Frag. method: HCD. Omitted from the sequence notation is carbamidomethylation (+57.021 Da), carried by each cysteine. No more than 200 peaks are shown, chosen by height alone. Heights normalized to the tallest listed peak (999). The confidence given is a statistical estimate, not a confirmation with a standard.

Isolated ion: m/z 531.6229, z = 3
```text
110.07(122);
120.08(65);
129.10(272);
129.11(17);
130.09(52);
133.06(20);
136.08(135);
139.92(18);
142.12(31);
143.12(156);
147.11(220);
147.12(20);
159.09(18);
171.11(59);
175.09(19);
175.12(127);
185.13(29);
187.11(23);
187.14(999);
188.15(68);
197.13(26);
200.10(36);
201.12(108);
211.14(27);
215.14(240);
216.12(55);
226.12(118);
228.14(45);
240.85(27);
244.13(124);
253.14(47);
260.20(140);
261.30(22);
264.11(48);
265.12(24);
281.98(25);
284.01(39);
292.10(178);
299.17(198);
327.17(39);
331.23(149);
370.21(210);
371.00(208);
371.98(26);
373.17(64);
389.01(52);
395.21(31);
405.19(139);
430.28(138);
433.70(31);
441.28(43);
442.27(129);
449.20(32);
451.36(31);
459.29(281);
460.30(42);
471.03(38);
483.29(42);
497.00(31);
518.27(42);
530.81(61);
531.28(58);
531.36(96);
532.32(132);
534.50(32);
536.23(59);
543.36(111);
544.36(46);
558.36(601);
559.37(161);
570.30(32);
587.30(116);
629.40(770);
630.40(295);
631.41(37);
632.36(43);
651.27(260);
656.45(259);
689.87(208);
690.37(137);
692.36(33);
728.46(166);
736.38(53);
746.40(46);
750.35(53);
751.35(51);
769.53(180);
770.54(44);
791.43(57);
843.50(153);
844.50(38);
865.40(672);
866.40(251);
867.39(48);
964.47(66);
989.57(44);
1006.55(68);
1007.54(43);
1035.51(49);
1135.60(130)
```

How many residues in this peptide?
14 residues.

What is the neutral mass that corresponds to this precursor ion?
From (m/z − 1.00728) × 3 we get 1591.847 Da.

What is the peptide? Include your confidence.
TLDKEYDVAVQAIK, very high, 99%

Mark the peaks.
{"129.10": "y1-H2O", "130.09": "y1-NH3", "136.08": "imm Y", "143.12": "int VA-CO", "147.11": "y1", "171.11": "int VA", "185.13": "int AI", "187.14": "a2", "188.15": "a2 iso1", "197.13": "b2-H2O", "200.10": "int QA", "215.14": "b2", "228.14": "int VQ", "244.13": "int DK", "260.20": "y2", "299.17": "int AVQ", "331.23": "y3", "370.21": "int AVQA", "373.17": "int DKE", "441.28": "y4-H2O", "442.27": "y4-NH3", "449.20": "int YDVA", "459.29": "y4", "460.30": "y4 iso1", "536.23": "int DKEY", "558.36": "y5", "559.37": "y5 iso1", "587.30": "b5", "629.40": "y6", "630.40": "y6 iso1", "632.36": "y11^2", "689.87": "y12^2", "690.37": "y12^2 iso1", "728.46": "y7", "746.40": "y13^2", "843.50": "y8", "844.50": "y8 iso1", "865.40": "b7", "866.40": "b7 iso1", "964.47": "b8", "1006.55": "y9", "1035.51": "b9", "1135.60": "y10"}

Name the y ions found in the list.
y1, y2, y3, y4, y5, y6, y7, y8, y9, y10, y11, y12 and y13.

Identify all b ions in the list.
b2, b5, b7, b8 and b9.

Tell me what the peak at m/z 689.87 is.
The m/z 689.87 peak is y12^2, meaning the last 12 residues (DKEYDVAVQAIK), charge 2+.

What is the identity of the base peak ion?
m/z 187.14 is assigned as a2, that is, the first 2 residues (TL), charge 1+, minus CO.